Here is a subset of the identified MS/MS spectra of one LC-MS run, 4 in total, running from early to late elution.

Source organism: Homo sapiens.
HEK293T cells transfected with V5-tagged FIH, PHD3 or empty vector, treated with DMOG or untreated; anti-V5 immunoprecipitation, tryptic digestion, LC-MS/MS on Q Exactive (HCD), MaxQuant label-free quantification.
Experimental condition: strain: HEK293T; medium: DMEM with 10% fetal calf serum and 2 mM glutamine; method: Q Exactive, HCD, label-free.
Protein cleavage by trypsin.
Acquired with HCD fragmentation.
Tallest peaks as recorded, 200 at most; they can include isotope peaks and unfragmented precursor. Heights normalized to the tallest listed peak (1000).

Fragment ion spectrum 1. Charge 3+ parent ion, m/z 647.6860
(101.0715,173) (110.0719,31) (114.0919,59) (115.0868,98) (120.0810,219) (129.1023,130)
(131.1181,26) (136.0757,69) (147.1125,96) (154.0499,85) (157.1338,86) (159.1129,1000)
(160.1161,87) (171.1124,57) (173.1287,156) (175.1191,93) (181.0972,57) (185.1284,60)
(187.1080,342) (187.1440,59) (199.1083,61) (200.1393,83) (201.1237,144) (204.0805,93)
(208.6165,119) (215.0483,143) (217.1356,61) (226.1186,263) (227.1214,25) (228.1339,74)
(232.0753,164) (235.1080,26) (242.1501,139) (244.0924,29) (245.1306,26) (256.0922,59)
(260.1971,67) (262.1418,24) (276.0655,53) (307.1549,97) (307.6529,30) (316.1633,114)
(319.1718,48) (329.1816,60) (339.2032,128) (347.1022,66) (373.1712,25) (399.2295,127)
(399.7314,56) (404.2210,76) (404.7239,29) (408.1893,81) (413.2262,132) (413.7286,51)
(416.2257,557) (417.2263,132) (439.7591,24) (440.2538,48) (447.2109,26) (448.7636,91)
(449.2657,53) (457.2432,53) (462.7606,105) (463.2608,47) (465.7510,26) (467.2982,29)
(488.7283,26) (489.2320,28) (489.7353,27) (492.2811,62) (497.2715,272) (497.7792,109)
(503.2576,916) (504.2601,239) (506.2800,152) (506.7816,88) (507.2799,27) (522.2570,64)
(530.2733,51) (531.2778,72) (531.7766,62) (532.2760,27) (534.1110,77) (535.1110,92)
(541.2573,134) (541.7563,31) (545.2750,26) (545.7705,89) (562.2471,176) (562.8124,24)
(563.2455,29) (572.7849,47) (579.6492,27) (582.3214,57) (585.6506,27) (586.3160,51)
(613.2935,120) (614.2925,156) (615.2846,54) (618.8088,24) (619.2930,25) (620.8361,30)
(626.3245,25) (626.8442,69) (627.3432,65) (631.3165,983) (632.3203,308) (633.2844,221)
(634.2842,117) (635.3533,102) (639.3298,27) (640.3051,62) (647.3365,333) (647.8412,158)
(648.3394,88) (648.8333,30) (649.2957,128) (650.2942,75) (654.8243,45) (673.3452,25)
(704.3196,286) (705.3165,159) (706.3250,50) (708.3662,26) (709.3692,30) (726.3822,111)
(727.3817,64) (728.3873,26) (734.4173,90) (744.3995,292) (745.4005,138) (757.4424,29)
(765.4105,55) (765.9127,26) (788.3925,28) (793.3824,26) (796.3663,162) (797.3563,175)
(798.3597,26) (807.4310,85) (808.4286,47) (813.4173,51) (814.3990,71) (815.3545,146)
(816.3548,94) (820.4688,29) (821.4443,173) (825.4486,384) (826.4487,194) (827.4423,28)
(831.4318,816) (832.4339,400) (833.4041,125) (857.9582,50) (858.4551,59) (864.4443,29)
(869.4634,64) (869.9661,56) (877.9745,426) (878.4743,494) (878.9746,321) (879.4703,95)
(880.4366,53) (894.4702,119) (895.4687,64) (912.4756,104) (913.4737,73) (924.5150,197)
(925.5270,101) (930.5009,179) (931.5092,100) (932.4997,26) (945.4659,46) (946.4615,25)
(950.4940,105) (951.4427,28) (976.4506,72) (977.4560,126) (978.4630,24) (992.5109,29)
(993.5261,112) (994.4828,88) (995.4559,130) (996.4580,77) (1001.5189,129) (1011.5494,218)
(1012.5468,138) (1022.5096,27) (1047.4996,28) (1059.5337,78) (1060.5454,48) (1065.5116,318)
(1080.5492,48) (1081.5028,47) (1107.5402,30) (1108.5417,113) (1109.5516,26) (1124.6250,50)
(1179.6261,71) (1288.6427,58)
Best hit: SVPQIKN[Deamidated]GSVVSLQSPGSR (near certain)
Protein's organism: Homo sapiens
Annotation:
immonium Q: 101.0715
a(2)+: 159.1129
a(2)+ M+1: 160.1161
SL-CO internal: 173.1287
y(1)+: 175.1191
b(2)+: 187.1080
SL internal: 201.1237
y(4)++: 208.6165
PQ internal: 226.1186
PQ internal M+1: 227.1214
QI internal: 242.1501
y(6)-H2O++: 307.1549
y(6)++: 316.1633
y(3)+: 319.1718
SLQ internal: 329.1816
PQI internal: 339.2032
b(8)-H2O++: 404.2210
b(8)-H2O++ M+1: 404.7239
b(8)++: 413.2262
b(8)++ M+1: 413.7286
y(4)+: 416.2257
y(4)+ M+1: 417.2263
y(9)-NH3++: 457.2432
y(9)++: 465.7510
PQIK internal: 467.2982
b(10)-H2O++: 497.2715
y(5)+: 503.2576
y(5)+ M+1: 504.2601
b(10)++: 506.2800
b(10)++ M+1: 506.7816
b(10)++ M+2: 507.2799
PQIKN[Deamidated] internal: 582.3214
y(17)+++: 585.6506
y(6)-NH3+: 614.2925
y(6)+: 631.3165
y(6)+ M+1: 632.3203
y(7)+: 744.3995
y(7)+ M+1: 745.4005
b(8)-H2O+: 807.4310
b(8)-H2O+ M+1: 808.4286
y(8)-H2O+: 813.4173
y(8)-NH3+: 814.3990
b(8)+: 825.4486
b(8)+ M+1: 826.4487
y(8)+: 831.4318
y(8)+ M+1: 832.4339
y(17)-NH3++: 869.4634
y(17)-NH3++ M+1: 869.9661
y(17)++: 877.9745
y(17)++ M+1: 878.4743
y(17)++ M+2: 878.9746
y(17)++ M+3: 879.4703
b(9)-H2O+: 894.4702
b(9)-H2O+ M+1: 895.4687
b(9)+: 912.4756
b(9)+ M+1: 913.4737
y(9)+: 930.5009
y(9)+ M+1: 931.5092
b(10)+: 1011.5494
b(10)+ M+1: 1012.5468
y(13)+: 1288.6427
Probably mixed in: FSREEFPTLQAAGDQDK/3 at m/z 646.98, with y(1)+ 147.1125, b(2)+ 235.1080, y(2)+ 262.1418, y(5)+ 562.2471, y(6)+ 633.2844, b(5)+ 649.2957, y(7)+ 704.3196, b(6)+ 796.3663, y(9)+ 945.4659

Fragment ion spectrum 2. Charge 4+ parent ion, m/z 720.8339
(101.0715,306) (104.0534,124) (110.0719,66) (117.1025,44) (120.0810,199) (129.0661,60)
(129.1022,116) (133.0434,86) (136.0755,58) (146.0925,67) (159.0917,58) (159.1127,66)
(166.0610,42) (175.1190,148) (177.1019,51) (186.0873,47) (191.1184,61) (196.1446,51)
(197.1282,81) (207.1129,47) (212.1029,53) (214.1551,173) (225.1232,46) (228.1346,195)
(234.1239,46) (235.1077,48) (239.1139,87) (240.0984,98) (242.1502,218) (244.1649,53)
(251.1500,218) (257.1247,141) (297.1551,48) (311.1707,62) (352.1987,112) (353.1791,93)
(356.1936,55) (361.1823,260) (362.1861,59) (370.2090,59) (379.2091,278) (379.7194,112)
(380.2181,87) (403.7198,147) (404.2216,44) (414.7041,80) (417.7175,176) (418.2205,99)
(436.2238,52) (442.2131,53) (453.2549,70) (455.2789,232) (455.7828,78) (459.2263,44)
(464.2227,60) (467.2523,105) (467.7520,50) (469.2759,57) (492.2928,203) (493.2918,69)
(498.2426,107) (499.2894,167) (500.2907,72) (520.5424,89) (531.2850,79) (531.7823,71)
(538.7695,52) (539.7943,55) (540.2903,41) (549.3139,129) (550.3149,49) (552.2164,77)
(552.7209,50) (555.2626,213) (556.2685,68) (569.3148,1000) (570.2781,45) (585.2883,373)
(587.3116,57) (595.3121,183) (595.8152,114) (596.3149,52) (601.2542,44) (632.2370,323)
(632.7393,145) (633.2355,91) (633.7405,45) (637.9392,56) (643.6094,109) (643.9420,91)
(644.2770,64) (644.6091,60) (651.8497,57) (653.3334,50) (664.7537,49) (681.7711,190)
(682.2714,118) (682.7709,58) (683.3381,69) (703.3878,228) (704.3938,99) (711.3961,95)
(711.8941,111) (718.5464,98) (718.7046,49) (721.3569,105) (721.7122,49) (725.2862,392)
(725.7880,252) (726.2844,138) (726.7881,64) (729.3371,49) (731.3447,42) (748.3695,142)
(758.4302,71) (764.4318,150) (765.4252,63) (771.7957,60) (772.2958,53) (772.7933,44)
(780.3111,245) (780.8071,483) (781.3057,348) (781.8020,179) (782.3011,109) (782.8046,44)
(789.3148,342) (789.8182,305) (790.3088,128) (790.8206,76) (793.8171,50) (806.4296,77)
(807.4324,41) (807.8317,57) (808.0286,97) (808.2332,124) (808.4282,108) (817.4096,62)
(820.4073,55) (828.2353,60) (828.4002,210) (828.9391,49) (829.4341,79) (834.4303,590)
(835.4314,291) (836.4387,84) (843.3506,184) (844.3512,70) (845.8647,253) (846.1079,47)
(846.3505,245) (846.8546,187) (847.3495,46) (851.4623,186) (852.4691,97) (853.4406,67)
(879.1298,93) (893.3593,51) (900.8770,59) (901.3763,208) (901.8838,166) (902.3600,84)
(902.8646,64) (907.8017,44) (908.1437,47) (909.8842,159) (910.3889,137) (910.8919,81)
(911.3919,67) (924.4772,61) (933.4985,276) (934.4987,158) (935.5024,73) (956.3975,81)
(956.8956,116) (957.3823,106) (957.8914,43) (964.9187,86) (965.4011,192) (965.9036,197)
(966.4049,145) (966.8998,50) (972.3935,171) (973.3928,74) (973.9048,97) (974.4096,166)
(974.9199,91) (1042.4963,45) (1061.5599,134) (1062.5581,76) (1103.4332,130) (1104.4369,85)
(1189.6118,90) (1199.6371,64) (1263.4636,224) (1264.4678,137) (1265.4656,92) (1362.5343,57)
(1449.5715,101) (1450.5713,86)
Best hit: IHQIGPGMVQQIQSVC[Carbamidomethyl]MEC[Carbamidomethyl]QGHGER picked at isotope +1 (very likely)
Protein's organism: Homo sapiens
Annotation:
immonium Q: 101.0715
immonium M: 104.0534
immonium H: 110.0719
immonium C(cam): 133.0434
y(1)+: 175.1190
QG internal: 186.0873
GPG internal: 212.1029
QI-CO internal: 214.1551
VQ internal: 228.1346
QI internal: 242.1502
b(2)+: 251.1500
QQ internal: 257.1247
b(7)++: 352.1987
VQQ internal: 356.1936
y(3)+: 361.1823
y(3)+ M+1: 362.1861
QQI internal: 370.2090
b(3)+: 379.2091
b(8)++: 417.7175
b(8)++ M+1: 418.2205
b(9)++: 467.2523
b(9)++ M+1: 467.7520
VQQI internal: 469.2759
b(4)+: 492.2928
b(4)+ M+1: 493.2918
y(4)+: 498.2426
b(10)++: 531.2850
b(10)++ M+1: 531.7823
b(5)+: 549.3139
b(5)+ M+1: 550.3149
y(9)++: 552.2164
y(9)++ M+1: 552.7209
y(5)+: 555.2626
y(5)+ M+1: 556.2685
b(11)++: 595.3121
b(11)++ M+1: 595.8152
b(11)++ M+2: 596.3149
y(10)++: 632.2370
y(10)++ M+1: 632.7393
y(10)++ M+2: 633.2355
y(10)++ M+3: 633.7405
b(12)++: 651.8497
y(11)++: 681.7711
y(11)++ M+1: 682.2714
y(11)++ M+2: 682.7709
b(7)+: 703.3878
b(7)+ M+1: 704.3938
y(12)++: 725.2862
y(12)++ M+1: 725.7880
y(12)++ M+2: 726.2844
y(12)++ M+3: 726.7881
y(13)-H2O++: 780.3111
y(13)-NH3++: 780.8071
y(13)-NH3++ M+1: 781.3057
y(13)-NH3++ M+2: 781.8020
y(13)-NH3++ M+3: 782.3011
y(13)++: 789.3148
y(13)++ M+1: 789.8182
a(8)+: 806.4296
a(8)+ M+1: 807.4324
b(8)-NH3+: 817.4096
b(8)+: 834.4303
b(8)+ M+1: 835.4314
b(8)+ M+2: 836.4387
y(7)+: 843.3506
y(7)+ M+1: 844.3512
y(14)++: 845.8647
y(15)-H2O++: 900.8770
y(15)-NH3++: 901.3763
y(15)-NH3++ M+1: 901.8838
y(15)++: 909.8842
y(15)++ M+1: 910.3889
y(15)++ M+2: 910.8919
y(15)++ M+3: 911.3919
b(9)+: 933.4985
b(9)+ M+1: 934.4987
b(9)+ M+2: 935.5024
y(16)-H2O++: 964.9187
y(16)-NH3++: 965.4011
y(16)-NH3++ M+1: 965.9036
y(16)-NH3++ M+2: 966.4049
y(16)-NH3++ M+3: 966.8998
y(8)+: 972.3935
y(8)+ M+1: 973.3928
b(10)+: 1061.5599
b(10)+ M+1: 1062.5581
y(9)+: 1103.4332
y(9)+ M+1: 1104.4369
b(11)+: 1189.6118
y(10)+: 1263.4636
y(10)+ M+1: 1264.4678
y(10)+ M+2: 1265.4656
y(11)+: 1362.5343
y(12)+: 1449.5715
y(12)+ M+1: 1450.5713

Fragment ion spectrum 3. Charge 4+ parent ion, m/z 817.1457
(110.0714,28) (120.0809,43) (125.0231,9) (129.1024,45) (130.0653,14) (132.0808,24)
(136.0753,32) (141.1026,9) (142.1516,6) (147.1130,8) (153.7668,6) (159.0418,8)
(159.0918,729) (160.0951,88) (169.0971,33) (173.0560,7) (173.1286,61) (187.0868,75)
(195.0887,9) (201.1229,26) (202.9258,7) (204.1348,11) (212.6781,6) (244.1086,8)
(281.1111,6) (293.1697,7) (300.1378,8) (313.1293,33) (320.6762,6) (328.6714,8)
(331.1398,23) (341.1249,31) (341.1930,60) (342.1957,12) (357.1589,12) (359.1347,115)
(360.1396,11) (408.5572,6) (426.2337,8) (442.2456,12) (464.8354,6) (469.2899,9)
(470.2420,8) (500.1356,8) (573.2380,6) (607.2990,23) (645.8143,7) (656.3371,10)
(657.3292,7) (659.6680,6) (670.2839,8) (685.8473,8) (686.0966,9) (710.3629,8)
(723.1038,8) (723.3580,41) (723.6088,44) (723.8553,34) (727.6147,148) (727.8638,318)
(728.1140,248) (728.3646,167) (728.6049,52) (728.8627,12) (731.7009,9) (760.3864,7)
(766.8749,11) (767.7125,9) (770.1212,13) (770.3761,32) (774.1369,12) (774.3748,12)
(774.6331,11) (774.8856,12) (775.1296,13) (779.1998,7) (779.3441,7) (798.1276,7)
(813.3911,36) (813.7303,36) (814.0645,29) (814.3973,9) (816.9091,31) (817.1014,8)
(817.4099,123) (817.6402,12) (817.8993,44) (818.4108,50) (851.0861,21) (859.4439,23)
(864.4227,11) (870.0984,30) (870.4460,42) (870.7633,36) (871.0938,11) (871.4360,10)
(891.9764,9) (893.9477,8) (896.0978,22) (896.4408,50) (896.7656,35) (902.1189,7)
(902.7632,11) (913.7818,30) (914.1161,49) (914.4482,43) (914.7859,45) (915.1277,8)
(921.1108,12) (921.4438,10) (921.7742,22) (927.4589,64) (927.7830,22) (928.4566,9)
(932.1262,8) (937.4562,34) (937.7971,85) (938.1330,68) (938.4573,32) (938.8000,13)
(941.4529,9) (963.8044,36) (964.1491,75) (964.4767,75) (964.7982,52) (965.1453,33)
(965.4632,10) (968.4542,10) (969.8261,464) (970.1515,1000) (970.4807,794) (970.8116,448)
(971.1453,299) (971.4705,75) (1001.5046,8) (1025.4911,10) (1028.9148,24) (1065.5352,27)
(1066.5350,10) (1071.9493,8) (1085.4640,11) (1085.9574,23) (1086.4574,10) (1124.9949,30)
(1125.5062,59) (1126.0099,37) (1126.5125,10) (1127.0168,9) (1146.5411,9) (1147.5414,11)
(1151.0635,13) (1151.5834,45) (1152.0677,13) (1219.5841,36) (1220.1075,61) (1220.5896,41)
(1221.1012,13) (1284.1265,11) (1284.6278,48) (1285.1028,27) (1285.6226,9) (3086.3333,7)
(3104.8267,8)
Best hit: DGWPAMGIHGDKSQQERDWVLNEFKHGK (very likely)
Protein's organism: Homo sapiens
Annotation:
immonium H: 110.0714
immonium F: 120.0809
y(1)-H2O+: 129.1024
y(1)+: 147.1130
immonium W: 159.0918
immonium W M+1: 160.0951
b(2)+: 173.0560
y(2)+: 204.1348
PAM internal: 300.1378
a(3)+: 331.1398
b(3)-H2O+: 341.1249
y(3)+: 341.1930
y(3)+ M+1: 342.1957
PAMG internal: 357.1589
b(3)+: 359.1347
b(3)+ M+1: 360.1396
y(4)+: 469.2899
PAMGI internal: 470.2420
PAMGIH internal: 607.2990
y(17)+++: 710.3629
y(25)++++: 727.6147
y(25)++++ M+1: 727.8638
y(25)++++ M+2: 728.1140
y(25)++++ M+3: 728.3646
y(19)+++: 767.7125
y(20)+++: 813.3911
y(20)+++ M+1: 813.7303
y(20)+++ M+2: 814.0645
y(20)+++ M+3: 814.3973
y(21)+++: 851.0861
y(7)+: 859.4439
y(22)+++: 870.0984
y(23)+++: 913.7818
y(23)+++ M+1: 914.1161
y(23)+++ M+2: 914.4482
y(23)+++ M+3: 914.7859
y(24)+++: 937.4562
y(24)+++ M+1: 937.7971
y(24)+++ M+2: 938.1330
y(25)+++: 969.8261
b(20)++: 1147.5414
y(19)++: 1151.0635
y(20)++: 1219.5841

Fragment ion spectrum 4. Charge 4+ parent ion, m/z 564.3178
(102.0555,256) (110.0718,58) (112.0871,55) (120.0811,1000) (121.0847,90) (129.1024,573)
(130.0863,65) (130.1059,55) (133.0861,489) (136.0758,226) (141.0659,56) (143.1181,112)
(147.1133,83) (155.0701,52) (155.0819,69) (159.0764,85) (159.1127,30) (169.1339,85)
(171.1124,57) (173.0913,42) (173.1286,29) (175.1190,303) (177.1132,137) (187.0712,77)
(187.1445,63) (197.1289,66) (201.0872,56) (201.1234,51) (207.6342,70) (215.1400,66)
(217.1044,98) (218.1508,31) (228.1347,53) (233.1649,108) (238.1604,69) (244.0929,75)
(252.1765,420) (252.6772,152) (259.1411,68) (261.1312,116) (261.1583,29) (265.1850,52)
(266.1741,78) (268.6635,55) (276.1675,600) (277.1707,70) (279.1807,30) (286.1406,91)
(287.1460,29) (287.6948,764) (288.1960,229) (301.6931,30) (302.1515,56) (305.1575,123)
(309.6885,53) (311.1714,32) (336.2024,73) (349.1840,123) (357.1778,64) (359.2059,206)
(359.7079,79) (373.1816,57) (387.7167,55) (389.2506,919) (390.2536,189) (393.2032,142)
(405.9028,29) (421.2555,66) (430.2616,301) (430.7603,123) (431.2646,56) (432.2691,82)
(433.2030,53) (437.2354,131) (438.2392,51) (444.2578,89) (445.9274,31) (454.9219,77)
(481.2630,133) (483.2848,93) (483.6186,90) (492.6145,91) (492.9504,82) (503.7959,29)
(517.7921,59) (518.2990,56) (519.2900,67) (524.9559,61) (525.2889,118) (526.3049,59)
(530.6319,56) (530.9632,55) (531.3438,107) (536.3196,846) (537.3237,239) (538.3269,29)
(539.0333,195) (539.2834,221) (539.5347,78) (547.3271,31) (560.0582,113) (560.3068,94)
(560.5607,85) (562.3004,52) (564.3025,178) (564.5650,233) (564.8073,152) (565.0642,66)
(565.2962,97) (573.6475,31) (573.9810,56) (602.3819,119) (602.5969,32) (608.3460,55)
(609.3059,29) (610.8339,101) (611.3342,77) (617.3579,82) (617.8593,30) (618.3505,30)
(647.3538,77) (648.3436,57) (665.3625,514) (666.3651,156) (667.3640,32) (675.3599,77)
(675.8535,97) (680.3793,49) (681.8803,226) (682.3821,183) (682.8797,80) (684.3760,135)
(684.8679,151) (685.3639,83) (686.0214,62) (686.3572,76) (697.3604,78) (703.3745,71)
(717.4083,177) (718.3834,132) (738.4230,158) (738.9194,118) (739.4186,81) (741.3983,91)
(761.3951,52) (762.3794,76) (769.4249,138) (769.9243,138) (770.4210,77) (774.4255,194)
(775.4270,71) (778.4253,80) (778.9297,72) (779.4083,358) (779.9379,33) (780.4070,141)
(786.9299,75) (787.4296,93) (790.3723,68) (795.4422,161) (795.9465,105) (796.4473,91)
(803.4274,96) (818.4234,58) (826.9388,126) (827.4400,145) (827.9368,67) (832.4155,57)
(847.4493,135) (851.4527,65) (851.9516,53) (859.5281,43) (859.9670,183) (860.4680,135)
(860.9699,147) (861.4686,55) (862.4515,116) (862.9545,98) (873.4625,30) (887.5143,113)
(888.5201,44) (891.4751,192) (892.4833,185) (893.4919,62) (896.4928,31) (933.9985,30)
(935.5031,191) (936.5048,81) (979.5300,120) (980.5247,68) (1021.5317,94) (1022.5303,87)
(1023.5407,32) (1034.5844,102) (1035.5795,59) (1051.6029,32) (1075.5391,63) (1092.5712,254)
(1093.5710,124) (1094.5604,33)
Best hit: RKFVADGIFKAELNEFLTR (very likely)
Protein's organism: Homo sapiens
Annotation:
immonium E: 102.0555
immonium R-NH3: 112.0871
immonium F: 120.0811
immonium F M+1: 121.0847
VA-CO internal: 143.1181
AD-CO internal: 159.0764
VA internal: 171.1124
AE-CO internal: 173.0913
y(1)+: 175.1190
AD internal: 187.0712
LT-CO internal: 187.1445
LT-H2O internal: 197.1289
AE internal: 201.0872
b(3)-H2O++: 207.6342
LT internal: 215.1400
LN internal: 228.1347
IF-CO internal: 233.1649
NE internal: 244.0929
y(2)-NH3+: 259.1411
IF internal: 261.1583
b(4)++: 266.1741
y(4)++: 268.6635
y(2)+: 276.1675
y(2)+ M+1: 277.1707
VAD internal: 286.1406
VAD internal M+1: 287.1460
b(5)++: 301.6931
ELN internal: 357.1778
b(6)++: 359.2059
b(6)++ M+1: 359.7079
b(7)++: 387.7167
y(3)+: 389.2506
y(3)+ M+1: 390.2536
b(3)+: 432.2691
b(8)++: 444.2578
b(12)+++: 454.9219
b(13)+++: 492.6145
b(13)+++ M+1: 492.9504
b(9)++: 517.7921
y(4)-NH3+: 519.2900
y(18)++++: 525.2889
b(14)+++: 530.6319
b(14)+++ M+1: 530.9632
b(4)+: 531.3438
y(4)+: 536.3196
y(4)+ M+1: 537.3237
y(4)+ M+2: 538.3269
precursor-NH3++++: 560.0582
precursor-NH3++++ M+1: 560.3068
precursor-NH3++++ M+2: 560.5607
b(15)+++: 573.6475
b(15)+++ M+1: 573.9810
b(5)+: 602.3819
b(11)-H2O++: 608.3460
y(10)++: 610.8339
y(10)++ M+1: 611.3342
b(11)++: 617.3579
b(11)++ M+1: 617.8593
y(5)-H2O+: 647.3538
y(5)-NH3+: 648.3436
y(5)+: 665.3625
y(5)+ M+1: 666.3651
y(5)+ M+2: 667.3640
y(11)-H2O++: 675.3599
y(11)-NH3++: 675.8535
b(12)++: 681.8803
b(12)++ M+1: 682.3821
b(12)++ M+2: 682.8797
y(11)++: 684.3760
b(6)+: 717.4083
b(13)++: 738.4230
b(13)++ M+1: 738.9194
b(13)++ M+2: 739.4186
y(6)-H2O+: 761.3951
y(6)-NH3+: 762.3794
y(13)++: 769.4249
y(13)++ M+1: 769.9243
y(13)++ M+2: 770.4210
b(7)+: 774.4255
b(7)+ M+1: 775.4270
y(6)+: 779.4083
y(6)+ M+1: 780.4070
b(14)-NH3++: 786.9299
b(14)-NH3++ M+1: 787.4296
b(14)++: 795.4422
b(14)++ M+1: 795.9465
b(14)++ M+2: 796.4473
y(14)-NH3++: 818.4234
y(14)++: 826.9388
y(14)++ M+1: 827.4400
y(14)++ M+2: 827.9368
b(15)-NH3++: 851.4527
b(15)-NH3++ M+1: 851.9516
b(15)++: 859.9670
b(15)++ M+1: 860.4680
b(15)++ M+2: 860.9699
b(15)++ M+3: 861.4686
y(15)++: 862.4515
y(15)++ M+1: 862.9545
b(8)+: 887.5143
b(8)+ M+1: 888.5201
y(8)+: 1021.5317
y(8)+ M+1: 1022.5303
y(8)+ M+2: 1023.5407
b(9)+: 1034.5844
b(9)+ M+1: 1035.5795
y(9)-NH3+: 1075.5391
y(9)+: 1092.5712
y(9)+ M+1: 1093.5710